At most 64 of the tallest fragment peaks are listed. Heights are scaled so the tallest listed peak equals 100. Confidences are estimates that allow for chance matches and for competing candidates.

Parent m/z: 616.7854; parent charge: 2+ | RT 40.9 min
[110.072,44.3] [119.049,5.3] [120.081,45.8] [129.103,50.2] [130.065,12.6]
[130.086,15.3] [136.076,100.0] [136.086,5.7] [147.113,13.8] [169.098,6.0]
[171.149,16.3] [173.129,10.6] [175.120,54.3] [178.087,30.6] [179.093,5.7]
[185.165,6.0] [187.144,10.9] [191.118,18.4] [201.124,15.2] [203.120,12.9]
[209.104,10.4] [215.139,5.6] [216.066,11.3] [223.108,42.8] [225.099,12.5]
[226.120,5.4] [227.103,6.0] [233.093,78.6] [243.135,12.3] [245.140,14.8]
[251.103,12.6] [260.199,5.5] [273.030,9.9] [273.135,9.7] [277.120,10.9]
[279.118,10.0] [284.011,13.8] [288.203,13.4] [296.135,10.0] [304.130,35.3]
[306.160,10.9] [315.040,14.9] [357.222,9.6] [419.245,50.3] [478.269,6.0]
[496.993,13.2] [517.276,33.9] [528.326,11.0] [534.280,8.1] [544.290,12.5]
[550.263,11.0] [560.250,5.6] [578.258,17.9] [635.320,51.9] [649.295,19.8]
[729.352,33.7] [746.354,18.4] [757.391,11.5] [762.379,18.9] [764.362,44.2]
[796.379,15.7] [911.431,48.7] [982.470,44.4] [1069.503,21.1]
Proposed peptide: YSAFETDIMR (prob. 99%)
Chemical formula: C54H81N13O18S | Precursor error: +1.6 ppm | From protein: Pre-mRNA-splicing factor SPF27 (BCAS2, O75934) | Position in protein: 58-67 | Observed mass: 1231.556 Da | Stretches of unproven order: T6-D7
Ion assignments:
- immonium F, 120.08
- immonium Y, 136.08
- y1, 175.12
- a2, 223.11
- b2-H2O, 233.09
- b2, 251.10
- internal FE, 277.12
- b3-H2O, 304.13
- y2, 306.16
- y3, 419.25
- y5, 635.32
- y6-H2O, 746.35
- y6, 764.36
- y7, 911.43
- y8, 982.47
- y9, 1069.50

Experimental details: The sample under study is from Homo sapiens. For these spectra the fragmentation method was HCD.